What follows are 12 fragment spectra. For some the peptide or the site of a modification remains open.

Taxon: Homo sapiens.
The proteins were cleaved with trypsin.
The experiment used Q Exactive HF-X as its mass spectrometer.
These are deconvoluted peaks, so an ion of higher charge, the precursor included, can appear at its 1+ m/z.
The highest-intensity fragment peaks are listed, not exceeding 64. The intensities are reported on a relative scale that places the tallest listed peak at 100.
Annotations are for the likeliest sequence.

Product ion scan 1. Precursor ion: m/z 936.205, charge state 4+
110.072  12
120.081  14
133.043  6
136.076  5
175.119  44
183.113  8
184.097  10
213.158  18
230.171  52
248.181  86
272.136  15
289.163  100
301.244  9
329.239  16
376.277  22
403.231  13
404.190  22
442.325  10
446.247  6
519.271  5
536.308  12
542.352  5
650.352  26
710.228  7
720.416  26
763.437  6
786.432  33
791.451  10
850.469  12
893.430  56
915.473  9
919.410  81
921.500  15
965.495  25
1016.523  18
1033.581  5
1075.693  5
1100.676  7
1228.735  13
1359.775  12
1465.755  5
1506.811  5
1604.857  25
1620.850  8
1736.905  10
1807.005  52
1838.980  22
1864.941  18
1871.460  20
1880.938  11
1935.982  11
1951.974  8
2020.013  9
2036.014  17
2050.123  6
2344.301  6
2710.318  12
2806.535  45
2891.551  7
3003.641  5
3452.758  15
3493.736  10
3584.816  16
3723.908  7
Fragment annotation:
- imm(F), 120.08
- imm(C(cam)), 133.04
- tag ion, 230.17
- y1, 376.28
- b2, 446.25
- y2, 536.31
- y3, 650.35
- y4, 763.44
- y5, 850.47
- y6, 965.50
- b6, 1100.68
- b7, 1228.74
- b8, 1359.78
- b9, 1506.81
- b10, 1620.85
- b12, 1880.94
- b13, 1951.97
- b14-NH3, 2036.01
Proposed sequence: [TMT6plex]-TDTK[TMT6plex]PVQMM[Oxidation]NMEATFC[Carbamidomethyl]MGNIDSINC[Carbamidomethyl]K[TMT6plex] as its M+2 isotope
How sure: 0.65
Other contenders: [TMT6plex]-TDTK[TMT6plex]PVQMMNMEATFC[Carbamidomethyl]M[Oxidation]GNIDSINC[Carbamidomethyl]K[TMT6plex] as its M+2 isotope - 0.15; [TMT6plex]-TDTK[TMT6plex]PVQMMNM[Oxidation]EATFC[Carbamidomethyl]MGNIDSINC[Carbamidomethyl]K[TMT6plex] as its M+2 isotope - 0.10; [TMT6plex]-TDTK[TMT6plex]PVQM[Oxidation]MNMEATFC[Carbamidomethyl]MGNIDSINC[Carbamidomethyl]K[TMT6plex] as its M+2 isotope - 0.05
Measured neutral mass: 3740.791 Da (M+2 peak)

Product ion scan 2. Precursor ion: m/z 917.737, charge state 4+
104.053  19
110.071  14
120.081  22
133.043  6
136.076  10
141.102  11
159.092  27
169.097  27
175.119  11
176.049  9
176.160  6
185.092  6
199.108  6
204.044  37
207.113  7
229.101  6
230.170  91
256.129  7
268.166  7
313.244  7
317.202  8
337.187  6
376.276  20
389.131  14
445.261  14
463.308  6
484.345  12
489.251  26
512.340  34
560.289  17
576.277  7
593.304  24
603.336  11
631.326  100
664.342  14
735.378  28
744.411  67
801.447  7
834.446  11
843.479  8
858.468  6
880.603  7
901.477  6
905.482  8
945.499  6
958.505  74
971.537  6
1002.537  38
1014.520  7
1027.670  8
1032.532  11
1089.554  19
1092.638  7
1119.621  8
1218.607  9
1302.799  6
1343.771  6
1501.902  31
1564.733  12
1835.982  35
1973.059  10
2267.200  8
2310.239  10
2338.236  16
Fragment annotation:
- imm(Y), 136.08
- imm(W), 159.09
- y1, 175.12
- tag ion, 230.17
- int. SPA, 256.13
- int. PAV, 268.17
- b1, 317.20
- int. PPAA, 337.19
- b2, 445.26
- y5-NH3, 576.28
- y5, 593.30
- y6, 664.34
- y7, 735.38
- b5, 801.45
- y8, 834.45
- b6, 858.47
- y9, 905.48
- b7, 945.50
- y10, 1002.54
- b8-H2O, 1014.52
- b8, 1032.53
- b9, 1218.61
Proposed sequence: [TMT6plex]-SQWLGGSSWPGYVRPLPPAAIESPAVAAPAYSR
How sure: 0.99
Other contenders: nothing close
Molecular formula: C167[13C]4H256N43[15N]O46; Bonds covered: 14 of 32; Measured neutral mass: 3666.919 Da; Order not shown by the fragments: W3-G5, P10-S23, P29-S32

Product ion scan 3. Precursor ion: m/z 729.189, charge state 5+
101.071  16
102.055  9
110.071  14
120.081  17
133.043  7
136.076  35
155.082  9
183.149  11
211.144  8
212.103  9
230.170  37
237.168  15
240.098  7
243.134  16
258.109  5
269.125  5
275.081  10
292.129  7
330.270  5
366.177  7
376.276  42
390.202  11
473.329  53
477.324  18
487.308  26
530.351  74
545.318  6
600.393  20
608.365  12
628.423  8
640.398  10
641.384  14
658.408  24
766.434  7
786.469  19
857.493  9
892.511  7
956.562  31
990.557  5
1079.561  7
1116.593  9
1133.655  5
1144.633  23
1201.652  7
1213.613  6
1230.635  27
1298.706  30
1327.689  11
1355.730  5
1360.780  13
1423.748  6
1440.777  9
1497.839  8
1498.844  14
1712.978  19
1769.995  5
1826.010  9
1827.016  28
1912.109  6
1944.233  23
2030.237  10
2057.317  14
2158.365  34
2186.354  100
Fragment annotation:
- imm(Q), 101.07
- imm(E), 102.06
- imm(F), 120.08
- imm(C(cam)), 133.04
- imm(Y), 136.08
- int. GP, 155.08
- int. PI-CO, 183.15
- int. PI, 211.14
- int. NP, 212.10
- tag ion, 230.17
- y2^2, 237.17
- int. EQ-H2O, 240.10
- int. EL, 243.13
- int. EQ, 258.11
- int. GGPG, 269.13
- int. C[Carbamidomethyl]N, 275.08
- int. YQ, 292.13
- a1, 330.27
- int. PGPGG, 366.18
- y1, 376.28
- y2, 473.33
- b2, 487.31
- y3, 530.35
- b3, 600.39
- y4-H2O, 640.40
- y4-NH3, 641.38
- y4, 658.41
- y6, 786.47
- b5, 857.49
- b6, 956.56
- y8, 990.56
- b7, 1116.59
- y10, 1144.63
- y11, 1201.65
- b8-NH3, 1213.61
- b8, 1230.64
- y12, 1298.71
- b9, 1327.69
- y13, 1355.73
- b10-NH3, 1423.75
- b10, 1440.78
Proposed sequence: K[TMT6plex]ELEQVC[Carbamidomethyl]NPIISGLYQGAGGPGPGGFGAQGPK[TMT6plex]
How sure: 0.70
Other contenders: [TMT6plex]-KELEQVC[Carbamidomethyl]NPIISGLYQGAGGPGPGGFGAQGPK[TMT6plex] - 0.30
Measured neutral mass: 3640.909 Da

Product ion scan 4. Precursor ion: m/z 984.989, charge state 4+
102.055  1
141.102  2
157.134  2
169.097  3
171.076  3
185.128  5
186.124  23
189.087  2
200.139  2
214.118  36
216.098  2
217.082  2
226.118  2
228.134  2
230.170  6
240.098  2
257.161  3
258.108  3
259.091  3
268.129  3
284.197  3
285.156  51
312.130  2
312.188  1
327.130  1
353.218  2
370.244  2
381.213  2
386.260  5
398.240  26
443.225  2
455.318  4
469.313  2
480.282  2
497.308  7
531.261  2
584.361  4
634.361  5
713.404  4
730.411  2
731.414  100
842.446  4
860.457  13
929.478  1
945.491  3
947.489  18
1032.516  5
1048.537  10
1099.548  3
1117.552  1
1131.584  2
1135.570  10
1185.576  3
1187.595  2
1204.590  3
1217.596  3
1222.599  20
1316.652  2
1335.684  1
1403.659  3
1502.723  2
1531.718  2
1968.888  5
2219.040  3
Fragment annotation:
- imm(E), 102.06
- int. AL-CO, 157.13
- int. ST-H2O, 171.08
- int. AL, 185.13
- a2, 186.12
- int. ST, 189.09
- int. NI-CO, 200.14
- b2, 214.12
- int. TN, 216.10
- int. DT, 217.08
- int. NI, 228.13
- tag ion, 230.17
- int. EQ-H2O, 240.10
- a3, 257.16
- int. EQ, 258.11
- y2-H2O, 259.09
- b3-NH3, 268.13
- int. VAL, 284.20
- b3, 285.16
- a4, 370.24
- b4-NH3, 381.21
- b4, 398.24
- int. PK[TMT6plex], 455.32
- a5, 469.31
- b5-NH3, 480.28
- b5, 497.31
- int. EPK[TMT6plex], 584.36
- y3, 634.36
- y4-H2O, 713.40
- y4, 731.41
- y5-H2O, 842.45
- y5, 860.46
- y6-H2O, 929.48
- y6, 947.49
- y7, 1048.54
- y8-H2O, 1117.55
- y8, 1135.57
- b23-NH3^2, 1185.58
- y9-H2O, 1204.59
- y9, 1222.60
- y10, 1335.68
Proposed sequence: NVALVSGDTENAK[TMT6plex]GQGEQGSTGGTNISSTSEPK[TMT6plex]EE
How sure: 0.90
Other contenders: nothing close
Molecular formula: C155[13C]8H268N44[15N]2O66; Bonds covered: 12 of 34; Measured neutral mass: 3935.927 Da; Order not shown by the fragments: N1-V2, S6-N25, K33-E35

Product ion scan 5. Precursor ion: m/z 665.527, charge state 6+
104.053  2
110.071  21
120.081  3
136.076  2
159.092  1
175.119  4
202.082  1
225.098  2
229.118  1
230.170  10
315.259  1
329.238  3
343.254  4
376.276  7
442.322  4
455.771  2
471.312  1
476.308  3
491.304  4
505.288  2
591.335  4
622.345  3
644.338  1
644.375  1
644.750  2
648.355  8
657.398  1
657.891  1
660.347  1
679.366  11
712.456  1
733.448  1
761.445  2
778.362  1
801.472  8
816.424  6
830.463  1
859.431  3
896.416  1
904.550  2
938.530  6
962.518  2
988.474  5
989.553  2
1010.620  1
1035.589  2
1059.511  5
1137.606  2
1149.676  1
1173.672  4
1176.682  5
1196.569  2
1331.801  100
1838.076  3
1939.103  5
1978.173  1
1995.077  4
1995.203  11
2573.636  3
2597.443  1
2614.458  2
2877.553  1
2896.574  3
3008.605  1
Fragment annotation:
- imm(M), 104.05
- imm(H), 110.07
- imm(F), 120.08
- tag ion, 230.17
- b1, 329.24
- y1, 376.28
- b2, 476.31
- y2, 491.30
- b3, 591.34
- y3, 622.35
- b4, 648.36
- y4, 679.37
- a5, 733.45
- b5, 761.45
- y5, 816.42
- b6-H2O, 830.46
- b7, 962.52
- y18-NH3, 2597.44
- y18, 2614.46
- y21-H2O, 2877.55
- y22-H2O, 3008.61
Proposed sequence: [TMT6plex]-VFN[Deamidated]GLSNMGSHTGK[TMT6plex]ELDK[TMT6plex]GVQGLNHGMDK[TMT6plex]
How sure: 0.90
Other contenders: nothing close
Molecular formula: C161[13C]16H287N43[15N]4O52S2; Bonds covered: 12 of 28; Measured neutral mass: 3987.118 Da; Order not shown by the fragments: S6-N7, M8-H11, T12-N24

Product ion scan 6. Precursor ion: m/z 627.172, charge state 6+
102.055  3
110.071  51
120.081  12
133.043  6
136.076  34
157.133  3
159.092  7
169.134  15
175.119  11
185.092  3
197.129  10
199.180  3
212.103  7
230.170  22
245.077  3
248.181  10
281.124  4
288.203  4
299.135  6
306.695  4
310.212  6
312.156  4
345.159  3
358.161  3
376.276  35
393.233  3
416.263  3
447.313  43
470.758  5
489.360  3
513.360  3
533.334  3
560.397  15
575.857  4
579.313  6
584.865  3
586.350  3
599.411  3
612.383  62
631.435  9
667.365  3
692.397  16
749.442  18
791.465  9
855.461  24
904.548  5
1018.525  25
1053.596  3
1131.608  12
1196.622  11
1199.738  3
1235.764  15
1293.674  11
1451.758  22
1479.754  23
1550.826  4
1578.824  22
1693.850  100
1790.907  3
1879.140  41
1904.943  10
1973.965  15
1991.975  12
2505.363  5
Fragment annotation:
- imm(E), 102.06
- imm(H), 110.07
- imm(C(cam)), 133.04
- imm(W), 159.09
- int. PV-CO, 169.13
- int. SP, 185.09
- int. PV, 197.13
- int. PN, 212.10
- tag ion, 230.17
- int. ED, 245.08
- int. PNS-H2O, 281.12
- int. PNS, 299.14
- int. PVL, 310.21
- int. VDP, 312.16
- int. LC[Carbamidomethyl]A, 345.16
- int. LED, 358.16
- y1, 376.28
- y2, 447.31
- y3, 560.40
- y4, 631.44
- int. PVLLED, 667.37
- y5, 791.47
- y6, 904.55
- y19-NH3^2, 1131.61
- b9, 1196.62
- b10, 1293.67
- a11, 1451.76
- b11, 1479.75
- a12, 1550.83
- b12, 1578.82
- b13, 1693.85
- b14, 1790.91
- b15, 1904.94
- b16-H2O, 1973.97
- b16, 1991.98
Proposed sequence: [TMT6plex]-SALGSHREEPWVDPNSPVLLEDPVLC[Carbamidomethyl]ALAK[TMT6plex]
How sure: 0.90
Other contenders: nothing close
Molecular formula: C162[13C]8H271N41[15N]2O50S; Bonds covered: 14 of 29; Measured neutral mass: 3756.988 Da; Order not shown by the fragments: S1-E9, P17-V24

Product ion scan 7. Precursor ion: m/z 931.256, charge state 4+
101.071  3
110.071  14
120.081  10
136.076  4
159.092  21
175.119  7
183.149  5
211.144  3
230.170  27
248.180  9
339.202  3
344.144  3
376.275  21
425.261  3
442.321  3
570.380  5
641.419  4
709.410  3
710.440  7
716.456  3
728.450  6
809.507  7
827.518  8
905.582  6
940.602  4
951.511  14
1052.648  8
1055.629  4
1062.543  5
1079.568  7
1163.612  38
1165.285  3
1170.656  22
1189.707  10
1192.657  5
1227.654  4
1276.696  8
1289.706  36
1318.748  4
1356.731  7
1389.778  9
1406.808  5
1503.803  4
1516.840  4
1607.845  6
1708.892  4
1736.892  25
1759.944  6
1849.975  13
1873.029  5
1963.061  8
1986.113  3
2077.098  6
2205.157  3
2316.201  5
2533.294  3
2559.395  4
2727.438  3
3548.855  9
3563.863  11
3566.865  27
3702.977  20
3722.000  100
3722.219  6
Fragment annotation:
- imm(Q), 101.07
- imm(H), 110.07
- imm(F), 120.08
- imm(W), 159.09
- tag ion, 230.17
- y1, 376.28
- y4, 905.58
- y5, 1052.65
- b7, 1163.61
- y6, 1189.71
- b8, 1276.70
- y7, 1318.75
- b9, 1389.78
- b10, 1607.85
- a11, 1708.89
- b11, 1736.89
- y11, 1759.94
- b12, 1849.98
- y12, 1873.03
- b13, 1963.06
- y13, 1986.11
- b14, 2077.10
- b15, 2205.16
- y15-NH3, 2316.20
- b18, 2533.29
- y17, 2559.40
- precursor, 3722.00
Proposed sequence: [TMT6plex]-SMGGK[TMT6plex]EDLIW[Dioxidation]ELLNQAQEHFGK[TMT6plex]DK[TMT6plex]
How sure: 0.90
Other contenders: nothing close
Molecular formula: C154[13C]16H269N37[15N]4O49S; Bonds covered: 14 of 23; Measured neutral mass: 3720.995 Da; Order not shown by the fragments: S1-D7, A16-Q17, G21-D23

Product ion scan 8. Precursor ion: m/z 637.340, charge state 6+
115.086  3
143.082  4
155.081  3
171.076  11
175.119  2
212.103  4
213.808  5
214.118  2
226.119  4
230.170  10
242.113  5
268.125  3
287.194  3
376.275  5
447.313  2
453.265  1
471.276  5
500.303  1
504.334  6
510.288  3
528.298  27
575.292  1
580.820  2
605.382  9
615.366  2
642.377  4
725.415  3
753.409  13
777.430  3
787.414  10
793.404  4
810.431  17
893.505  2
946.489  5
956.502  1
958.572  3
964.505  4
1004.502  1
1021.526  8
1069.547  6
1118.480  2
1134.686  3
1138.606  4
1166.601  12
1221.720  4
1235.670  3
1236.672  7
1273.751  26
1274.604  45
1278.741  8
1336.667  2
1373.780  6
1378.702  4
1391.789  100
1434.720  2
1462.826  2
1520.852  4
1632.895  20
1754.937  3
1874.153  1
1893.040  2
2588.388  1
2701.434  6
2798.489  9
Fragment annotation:
- int. P[Oxidation]G-CO, 143.08
- int. GP, 155.08
- int. P[Oxidation]G, 171.08
- int. GPG, 212.10
- int. PQ, 226.12
- tag ion, 230.17
- int. PSG, 242.11
- b1, 287.19
- y1, 376.28
- y2, 447.31
- b3-H2O, 453.27
- b3, 471.28
- a4, 500.30
- y3, 504.33
- b4-H2O, 510.29
- b4, 528.30
- y4, 605.38
- int. P[Oxidation]GSK[TMT6plex], 615.37
- a6, 725.42
- b6, 753.41
- y6, 777.43
- int. P[Oxidation]GSK[TMT6plex]GD, 787.41
- b7-NH3, 793.40
- b7, 810.43
- b9-H2O, 946.49
- b9, 964.51
- b10-NH3, 1004.50
- b10, 1021.53
- y7, 1134.69
- y8, 1221.72
- y9, 1278.74
- y10-H2O, 1373.78
- y10, 1391.79
- y11, 1462.83
- y13, 1632.90
- y21, 2588.39
- y22, 2701.43
- y23, 2798.49
Proposed sequence: [TMT6plex]-GPSGPQGPGGPP[Oxidation]GPK[TMT6plex]GNSGEP[Oxidation]GAP[Oxidation]GSK[TMT6plex]GDTGAK[TMT6plex]
How sure: 0.65
Other contenders: something else - 0.35
Measured neutral mass: 3817.996 Da

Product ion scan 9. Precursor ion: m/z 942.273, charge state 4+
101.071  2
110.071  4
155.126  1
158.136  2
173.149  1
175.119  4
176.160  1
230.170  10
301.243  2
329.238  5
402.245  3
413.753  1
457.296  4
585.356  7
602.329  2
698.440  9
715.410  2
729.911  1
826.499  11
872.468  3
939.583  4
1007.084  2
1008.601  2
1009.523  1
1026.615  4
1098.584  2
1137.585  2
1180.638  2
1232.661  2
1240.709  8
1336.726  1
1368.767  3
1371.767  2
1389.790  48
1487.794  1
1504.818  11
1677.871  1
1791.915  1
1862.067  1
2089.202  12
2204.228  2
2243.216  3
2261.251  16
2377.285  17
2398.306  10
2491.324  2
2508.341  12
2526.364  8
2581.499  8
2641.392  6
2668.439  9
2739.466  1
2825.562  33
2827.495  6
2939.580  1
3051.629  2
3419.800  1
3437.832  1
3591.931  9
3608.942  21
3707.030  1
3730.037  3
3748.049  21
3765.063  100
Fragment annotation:
- imm(Q), 101.07
- imm(H), 110.07
- y1, 175.12
- tag ion, 230.17
- a1, 301.24
- b1, 329.24
- y3, 402.25
- b2, 457.30
- b3, 585.36
- y5, 602.33
- b4, 698.44
- y6, 715.41
- b5, 826.50
- b6, 939.58
- b7-H2O, 1008.60
- b7, 1026.62
- b17-NH3^2, 1180.64
- b9, 1240.71
- b10, 1368.77
- y10-H2O, 1371.77
- y10, 1389.79
- y11, 1504.82
- b13, 1677.87
- b14, 1791.92
- y12, 1862.07
- y14, 2089.20
- y15, 2204.23
- y16, 2261.25
- b17, 2377.29
- y17, 2398.31
- y18-H2O, 2508.34
- y18, 2526.36
- y19, 2641.39
- y21, 2827.50
- y26-H2O, 3419.80
- y26, 3437.83
- b26, 3591.93
Proposed sequence: [TMT6plex]-VQQLQISVDQHGDNLK[TMT6plex]N[Deamidated]TK[TMT6plex]SEIAELNR
How sure: 0.98
Other contenders: nothing close
Molecular formula: C153[13C]12H276N43[15N]3O53; Bonds covered: 21 of 26; Measured neutral mass: 3765.063 Da; Order not shown by the fragments: T18-E21, A23-E24, L25-N26

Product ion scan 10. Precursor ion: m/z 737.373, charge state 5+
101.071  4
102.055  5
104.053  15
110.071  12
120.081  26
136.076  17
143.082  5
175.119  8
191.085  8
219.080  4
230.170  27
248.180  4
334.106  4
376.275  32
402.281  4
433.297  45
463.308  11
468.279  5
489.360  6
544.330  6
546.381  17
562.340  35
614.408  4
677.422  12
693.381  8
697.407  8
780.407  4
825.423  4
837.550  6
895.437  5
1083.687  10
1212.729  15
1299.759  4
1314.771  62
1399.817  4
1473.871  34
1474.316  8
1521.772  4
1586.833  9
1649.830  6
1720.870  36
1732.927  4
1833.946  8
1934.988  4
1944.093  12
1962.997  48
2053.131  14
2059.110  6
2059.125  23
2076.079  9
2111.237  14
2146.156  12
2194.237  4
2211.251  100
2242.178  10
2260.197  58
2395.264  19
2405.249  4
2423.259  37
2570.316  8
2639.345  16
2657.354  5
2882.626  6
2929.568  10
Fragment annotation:
- imm(Q), 101.07
- imm(E), 102.06
- imm(M), 104.05
- imm(F), 120.08
- imm(Y), 136.08
- int. SM-CO, 191.09
- int. SM, 219.08
- tag ion, 230.17
- int. SMD, 334.11
- y1, 376.28
- y2, 433.30
- y3-H2O, 544.33
- y3, 562.34
- y4, 693.38
- y5, 780.41
- b5, 837.55
- y6, 895.44
- b7, 1083.69
- b8, 1212.73
- b9, 1299.76
- b12, 1586.83
- b13, 1944.09
- b14, 2059.13
- b15, 2146.16
- b16-H2O, 2242.18
- b16, 2260.20
- a17, 2395.26
- b17-H2O, 2405.25
- b17, 2423.26
- b18, 2570.32
- b19-H2O, 2639.35
- b19, 2657.35
Proposed sequence: [TMT6plex]-RPIIQFVESGDDK[TMT6plex]N[Deamidated]SNYFSMDSMEGK[TMT6plex]
How sure: 0.60
Other contenders: [TMT6plex]-RPIIQFVESGDDK[TMT6plex]NSN[Deamidated]YFSMDSMEGK[TMT6plex] - 0.40
Measured neutral mass: 3681.829 Da

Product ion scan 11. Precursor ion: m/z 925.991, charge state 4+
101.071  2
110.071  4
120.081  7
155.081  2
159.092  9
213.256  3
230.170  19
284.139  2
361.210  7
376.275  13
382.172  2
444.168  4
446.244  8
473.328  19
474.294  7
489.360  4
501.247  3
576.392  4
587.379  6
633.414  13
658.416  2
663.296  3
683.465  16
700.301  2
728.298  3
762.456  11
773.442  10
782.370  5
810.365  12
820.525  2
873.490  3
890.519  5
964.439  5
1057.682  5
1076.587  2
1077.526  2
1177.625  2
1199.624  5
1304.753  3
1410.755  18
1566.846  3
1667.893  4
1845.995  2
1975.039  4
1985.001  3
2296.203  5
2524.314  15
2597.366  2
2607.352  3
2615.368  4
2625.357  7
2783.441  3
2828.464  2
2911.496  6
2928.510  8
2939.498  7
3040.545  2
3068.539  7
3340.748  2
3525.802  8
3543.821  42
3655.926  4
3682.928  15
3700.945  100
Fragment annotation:
- imm(Q), 101.07
- imm(W), 159.09
- tag ion, 230.17
- b1, 361.21
- y1, 376.28
- b2, 474.29
- y2, 489.36
- y3, 576.39
- b3, 587.38
- y4, 633.41
- b4, 658.42
- y5, 762.46
- b5, 773.44
- y6-NH3, 873.49
- y6, 890.52
- y7, 1076.59
- b12, 1846.00
- y15, 1985.00
- b16, 2296.20
- b18, 2524.31
- y18-H2O, 2597.37
- b19-H2O, 2607.35
- y18, 2615.37
- b19, 2625.36
- y20-NH3, 2783.44
- y21-NH3, 2911.50
- y21, 2928.51
- b21, 2939.50
- a22, 3040.55
- b22, 3068.54
- y25, 3340.75
- precursor, 3700.95
Proposed sequence: [TMT6plex]-MLLADQGQSWK[TMT6plex]EEVVTVETWQEGSLK[TMT6plex] and a sodium ion in place of a proton (+21.982 Da), position not fixed by the fragments
How sure: 0.90
Other contenders: nothing close
Measured neutral mass: 3699.935 Da

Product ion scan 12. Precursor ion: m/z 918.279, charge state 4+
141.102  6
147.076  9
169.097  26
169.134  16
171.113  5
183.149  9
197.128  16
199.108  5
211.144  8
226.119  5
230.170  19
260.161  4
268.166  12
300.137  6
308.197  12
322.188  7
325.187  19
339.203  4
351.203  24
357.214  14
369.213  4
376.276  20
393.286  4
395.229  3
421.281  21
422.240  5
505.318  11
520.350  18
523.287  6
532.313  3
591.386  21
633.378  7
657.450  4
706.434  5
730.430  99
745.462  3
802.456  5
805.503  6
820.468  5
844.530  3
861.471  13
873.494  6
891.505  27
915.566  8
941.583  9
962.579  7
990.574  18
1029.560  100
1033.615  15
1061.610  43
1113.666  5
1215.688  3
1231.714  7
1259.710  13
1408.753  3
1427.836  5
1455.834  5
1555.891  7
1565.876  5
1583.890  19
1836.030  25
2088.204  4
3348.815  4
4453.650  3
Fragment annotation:
- int. AP-CO, 141.10
- int. AP, 169.10
- int. PV-CO, 169.13
- int. AV, 171.11
- int. PI-CO, 183.15
- int. PV, 197.13
- a2, 199.11
- int. PI, 211.14
- int. QP, 226.12
- tag ion, 230.17
- int. PAV, 268.17
- int. PAM, 300.14
- int. PPI, 308.20
- int. PVQ, 325.19
- int. APAV, 339.20
- int. VAPT, 369.21
- y1, 376.28
- int. PTPV, 395.23
- int. PPII, 421.28
- int. PVQP, 422.24
- y2, 505.32
- int. PPIIV, 520.35
- int. PTPVQ, 523.29
- int. PPIIVA, 591.39
- y3, 633.38
- y4, 730.43
- b8-H2O, 802.46
- b8, 820.47
- y5, 861.47
- b9-H2O, 873.49
- b9, 891.51
- a10, 962.58
- b10, 990.57
- y7, 1029.56
- a11, 1033.62
- b11, 1061.61
- a13, 1231.71
- b13, 1259.71
- a15, 1427.84
- b15, 1455.83
- a16, 1555.89
- b16-H2O, 1565.88
- b16, 1583.89
Proposed sequence: EPVRAPAVAVAPTPVQPPIIVAPVATVPAMPQEK[TMT6plex]
How sure: 0.90
Other contenders: nothing close
Molecular formula: C166[13C]4H282N41[15N]O45S; Bonds covered: 13 of 33; Measured neutral mass: 3669.087 Da; Order not shown by the fragments: E1-V8, P12-T13, P14-V15, P17-V27, P28-A29